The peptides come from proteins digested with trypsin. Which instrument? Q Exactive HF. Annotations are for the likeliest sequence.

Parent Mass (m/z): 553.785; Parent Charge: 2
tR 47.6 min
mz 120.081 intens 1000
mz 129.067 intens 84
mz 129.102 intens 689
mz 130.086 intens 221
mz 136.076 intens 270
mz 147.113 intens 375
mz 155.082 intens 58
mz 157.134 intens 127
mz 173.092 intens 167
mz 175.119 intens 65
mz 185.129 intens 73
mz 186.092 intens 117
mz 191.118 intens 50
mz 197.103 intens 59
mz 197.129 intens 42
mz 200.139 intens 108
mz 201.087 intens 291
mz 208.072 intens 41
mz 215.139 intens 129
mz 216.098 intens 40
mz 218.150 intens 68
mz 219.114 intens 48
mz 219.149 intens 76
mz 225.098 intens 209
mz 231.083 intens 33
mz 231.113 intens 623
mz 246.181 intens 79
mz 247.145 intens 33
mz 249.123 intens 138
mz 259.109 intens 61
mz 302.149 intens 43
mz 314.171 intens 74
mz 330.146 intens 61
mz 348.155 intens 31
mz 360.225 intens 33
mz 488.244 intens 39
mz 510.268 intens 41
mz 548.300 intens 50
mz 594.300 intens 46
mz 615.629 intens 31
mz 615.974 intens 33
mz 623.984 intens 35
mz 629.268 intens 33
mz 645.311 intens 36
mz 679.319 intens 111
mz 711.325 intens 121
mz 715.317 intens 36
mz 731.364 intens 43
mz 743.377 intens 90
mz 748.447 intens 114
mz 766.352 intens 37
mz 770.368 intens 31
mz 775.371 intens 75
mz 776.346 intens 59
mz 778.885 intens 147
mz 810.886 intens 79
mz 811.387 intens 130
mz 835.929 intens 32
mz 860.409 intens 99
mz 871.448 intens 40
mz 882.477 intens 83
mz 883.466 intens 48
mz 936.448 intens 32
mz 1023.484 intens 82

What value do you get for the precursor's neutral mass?
1105.555 Da, found by subtracting 1.00728 from the m/z and multiplying the difference by 2.

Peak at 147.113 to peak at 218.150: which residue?
That is a gap of 71.037, so it matches alanine (A) (residue mass 71.037).

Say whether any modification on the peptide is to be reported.
No modifications to list.

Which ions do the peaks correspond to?
147.113 y1, 218.150 y2, 882.477 y8, 510.268 y9++, 225.098 b2, 629.268 b6, 129.102 y1-H2O, 130.086 y1-NH3, 200.139 y2-H2O, 197.103 a2, 330.146 int(FEA-H2O), 348.155 int(FEA), 120.081 imm(F)

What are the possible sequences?
  SHGFEAFLAK, very strong, 99%